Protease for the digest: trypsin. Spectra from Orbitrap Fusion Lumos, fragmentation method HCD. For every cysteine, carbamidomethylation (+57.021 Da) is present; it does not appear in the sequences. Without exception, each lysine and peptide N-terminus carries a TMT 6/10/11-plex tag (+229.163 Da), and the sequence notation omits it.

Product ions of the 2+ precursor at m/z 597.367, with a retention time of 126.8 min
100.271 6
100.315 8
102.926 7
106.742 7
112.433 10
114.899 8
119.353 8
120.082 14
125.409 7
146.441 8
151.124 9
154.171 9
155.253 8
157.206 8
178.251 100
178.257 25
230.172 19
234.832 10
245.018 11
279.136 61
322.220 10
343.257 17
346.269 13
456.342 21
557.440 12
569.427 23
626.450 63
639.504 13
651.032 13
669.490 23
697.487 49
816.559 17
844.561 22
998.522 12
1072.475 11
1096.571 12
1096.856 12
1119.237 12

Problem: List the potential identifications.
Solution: ILLGAFAPY (prob. 99%)

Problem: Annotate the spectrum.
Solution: {"y2": 279.136, "b1": 343.257, "b2": 456.342, "b3": 569.427, "b4": 626.450, "b5": 697.487, "b6": 844.561, "a5": 669.490, "a6": 816.559, "imm. F": 120.082, "whole tag": 230.172}

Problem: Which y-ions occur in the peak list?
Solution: y2.